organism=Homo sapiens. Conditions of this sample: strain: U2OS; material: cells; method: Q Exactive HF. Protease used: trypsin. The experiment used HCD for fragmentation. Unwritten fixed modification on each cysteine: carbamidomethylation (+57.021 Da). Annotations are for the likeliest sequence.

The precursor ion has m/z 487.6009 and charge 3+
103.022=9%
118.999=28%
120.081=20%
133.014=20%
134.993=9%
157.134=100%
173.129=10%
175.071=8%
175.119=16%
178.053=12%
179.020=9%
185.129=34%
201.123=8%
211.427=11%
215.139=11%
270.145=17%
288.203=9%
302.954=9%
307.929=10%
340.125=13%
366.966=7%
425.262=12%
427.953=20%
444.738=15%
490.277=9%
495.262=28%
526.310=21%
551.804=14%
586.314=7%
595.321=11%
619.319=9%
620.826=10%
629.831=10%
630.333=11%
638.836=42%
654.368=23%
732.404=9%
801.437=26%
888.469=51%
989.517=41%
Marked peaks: 175.119 is y1+ +R, 288.203 is y2+ +I, 425.262 is y3+ +H, 526.310 is y4+ +T, 654.368 is y5+ +Q, 801.437 is y6+ +F, 888.469 is y7+ +S, 444.738 is y7++, 989.517 is y8+ +T, 495.262 is y8++, 551.804 is y9++ +L, 595.321 is y10++ +S, 638.836 is y11++ +S, 185.129 is b2+ +AL, 586.314 is y10-H2O++, 629.831 is y11-H2O++, 157.134 is a2+, 173.129 is internal-LS-CO, 175.071 is internal-SS, 201.123 is internal-LS, 215.139 is internal-LT, 120.081 is F immonium, 630.333 is y11-H2O++ M+1
Suggested sequence: ALSSLTSFQTHIR, 99%
Mods: none
Theoretical neutral mass: 1459.7783 Da
Precursor neutral mass: 1459.781 Da
Stretches of unproven order: A1-L2